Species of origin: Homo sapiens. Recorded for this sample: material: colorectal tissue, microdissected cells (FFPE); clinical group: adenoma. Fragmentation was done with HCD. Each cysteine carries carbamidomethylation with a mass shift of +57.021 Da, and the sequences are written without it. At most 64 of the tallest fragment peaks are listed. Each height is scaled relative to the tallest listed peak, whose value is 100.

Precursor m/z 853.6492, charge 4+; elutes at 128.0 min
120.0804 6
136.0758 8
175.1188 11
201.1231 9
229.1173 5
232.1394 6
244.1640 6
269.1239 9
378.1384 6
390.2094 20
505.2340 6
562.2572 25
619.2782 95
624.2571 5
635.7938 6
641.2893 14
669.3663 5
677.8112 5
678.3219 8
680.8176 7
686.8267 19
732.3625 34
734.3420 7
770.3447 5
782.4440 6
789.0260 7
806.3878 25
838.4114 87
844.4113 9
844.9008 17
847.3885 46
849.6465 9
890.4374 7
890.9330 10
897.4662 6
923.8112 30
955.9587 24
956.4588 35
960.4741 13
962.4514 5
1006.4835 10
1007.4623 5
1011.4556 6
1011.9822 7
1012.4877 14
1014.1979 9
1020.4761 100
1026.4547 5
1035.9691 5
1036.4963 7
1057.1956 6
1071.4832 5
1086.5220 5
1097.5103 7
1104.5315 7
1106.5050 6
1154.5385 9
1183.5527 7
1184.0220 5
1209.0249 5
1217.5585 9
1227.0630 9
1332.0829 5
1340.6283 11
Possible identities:
#1 ERLQAALDDEEAGGRPAMEPGNGSLDLGGDSAGR (prob. 99%)
Chemical formula: C137H223N45O55S
Theoretical neutral mass: 3410.5757 Da
Intensity explained: 69%
Bond coverage: 24 of 33
Protein: Heterogeneous nuclear ribonucleoprotein U (HNRNPU, Q00839)
Residues: 36-69
Observed mass: 3410.568 Da
Order not shown by the fragments: E1-Q4, G14-R15, P16-A17, P20-G21, S31-A32
Annotated peaks: 175.1188 y1 | 201.1231 internal SL | 229.1173 internal LD | 232.1394 y2 | 269.1239 b2-17 | 390.2094 y4 | 505.2340 y5 | 562.2572 y6 | 619.2782 y7 | 635.7938 b11^2+ | 669.3663 b6 | 677.8112 y15-18^2+ | 678.3219 y15-17^2+ | 686.8267 y15^2+ | 732.3625 y8 | 782.4440 b7 | 789.0260 b23^3+ | 806.3878 b15^2+ | 847.3885 y9 | 890.4374 b17^2+ | 890.9330 b17^2+ isotope | 897.4662 b8 | 955.9587 b18^2+ | 956.4588 b18^2+ isotope | 960.4741 y10 | 962.4514 y30^3+ | 1007.4623 y21^2+ | 1011.4556 b19-18^2+ | 1011.9822 b19-17^2+ | 1012.4877 b9 | 1020.4761 b19^2+ | 1035.9691 y22^2+ | 1071.4832 y23^2+ | 1086.5220 y12-18 | 1097.5103 b21^2+ | 1104.5315 y12 | 1154.5385 b22^2+ | 1217.5585 b24-18^2+ | 1332.0829 b26-17^2+ | 1340.6283 b26^2+